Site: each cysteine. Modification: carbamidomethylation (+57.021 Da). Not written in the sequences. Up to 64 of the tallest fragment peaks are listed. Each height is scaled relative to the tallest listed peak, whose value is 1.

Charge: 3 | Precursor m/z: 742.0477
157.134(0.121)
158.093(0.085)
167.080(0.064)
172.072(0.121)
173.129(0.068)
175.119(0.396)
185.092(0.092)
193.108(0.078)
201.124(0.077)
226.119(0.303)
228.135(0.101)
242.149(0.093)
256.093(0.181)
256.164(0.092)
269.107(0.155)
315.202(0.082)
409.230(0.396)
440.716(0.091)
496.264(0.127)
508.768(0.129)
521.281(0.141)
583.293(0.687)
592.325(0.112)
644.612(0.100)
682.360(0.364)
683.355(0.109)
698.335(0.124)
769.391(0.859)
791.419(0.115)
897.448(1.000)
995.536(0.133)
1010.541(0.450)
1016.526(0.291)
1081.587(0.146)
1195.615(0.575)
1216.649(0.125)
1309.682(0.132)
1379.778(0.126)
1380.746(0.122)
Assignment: NGTDGSLTVAINALQSVSSPHR - high, 99%
Mods: none
Elemental formula: C92H154N30O34
Theoretical neutral mass: 2223.1244 Da
Bond coverage: 11 of 21
Taxon: Pseudomonas aeruginosa
Neutral mass: 2223.121 Da
Assignments:
  897.448 y8
  769.391 y7
  583.293 y5
  1195.615 y11
  1010.541 y9
  409.230 y3
  175.119 y1
  682.360 y6
  1016.526 b21-18^2
  256.093 b3-17
  1081.587 y10
  1309.682 b14-18
  496.264 y4
  172.072 b2
  228.135 IN internal
  242.149 LQ internal
  185.092 SP internal
  440.716 y8-17^2
  158.093 y1-17
  201.124 SL internal
  173.129 SL-28 internal
  167.080 SP-18 internal

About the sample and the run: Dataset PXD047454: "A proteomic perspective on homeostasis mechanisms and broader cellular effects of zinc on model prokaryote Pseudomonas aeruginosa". Sample: Pseudomonas aeruginosa PAO1. Recorded for this sample: material: cells; medium: M9 minimal medium; time: 16 h (mid-log phase). Proteins were digested with trypsin. Data acquired on Q Exactive.